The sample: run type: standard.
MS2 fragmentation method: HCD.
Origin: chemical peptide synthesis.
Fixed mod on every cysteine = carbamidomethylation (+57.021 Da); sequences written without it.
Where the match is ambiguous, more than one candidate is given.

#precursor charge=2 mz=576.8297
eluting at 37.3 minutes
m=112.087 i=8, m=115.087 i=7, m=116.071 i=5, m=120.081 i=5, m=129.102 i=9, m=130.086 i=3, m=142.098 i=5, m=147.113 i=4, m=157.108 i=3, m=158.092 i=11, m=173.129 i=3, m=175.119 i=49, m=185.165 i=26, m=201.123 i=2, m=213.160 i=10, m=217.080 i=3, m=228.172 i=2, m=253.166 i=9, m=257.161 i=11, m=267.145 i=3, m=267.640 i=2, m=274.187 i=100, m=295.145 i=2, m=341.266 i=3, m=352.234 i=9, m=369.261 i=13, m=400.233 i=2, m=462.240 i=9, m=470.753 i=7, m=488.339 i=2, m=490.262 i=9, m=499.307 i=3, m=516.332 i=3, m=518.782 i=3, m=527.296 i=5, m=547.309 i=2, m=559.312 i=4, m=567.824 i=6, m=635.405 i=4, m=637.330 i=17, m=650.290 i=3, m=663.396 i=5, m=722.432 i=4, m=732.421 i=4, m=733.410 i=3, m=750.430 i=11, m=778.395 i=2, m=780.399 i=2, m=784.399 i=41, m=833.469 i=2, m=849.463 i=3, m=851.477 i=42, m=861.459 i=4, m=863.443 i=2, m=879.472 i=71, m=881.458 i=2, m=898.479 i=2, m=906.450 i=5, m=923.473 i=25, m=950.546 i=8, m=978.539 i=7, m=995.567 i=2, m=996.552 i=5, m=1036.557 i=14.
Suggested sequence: VLRFFSEVR, probability 99%
Molecular formula: C54H85N15O13
Explained intensity: 86%
Cleavages seen: 8 of 8
Peak identities:
112.087  imm. R-NH3
120.081  imm. F
157.108  y1-H2O
158.092  y1-NH3
175.119  y1
185.165  a2
213.160  b2
217.080  internal SE
257.161  y2-NH3
274.187  y2
295.145  internal FF
341.266  a3
352.234  b3-NH3
369.261  b3
462.240  y7-NH3(2+)
470.753  y7(2+)
490.262  y4
499.307  b4-NH3
516.332  b4
518.782  y8-NH3(2+)
527.296  y8(2+)
567.824  precursor-H2O(2+)
635.405  a5
637.330  y5
663.396  b5
722.432  a6
732.421  b6-H2O
733.410  b6-NH3
750.430  b6
784.399  y6
851.477  a7
861.459  b7-H2O
879.472  b7
923.473  y7-NH3
950.546  a8
978.539  b8
1036.557  y8-NH3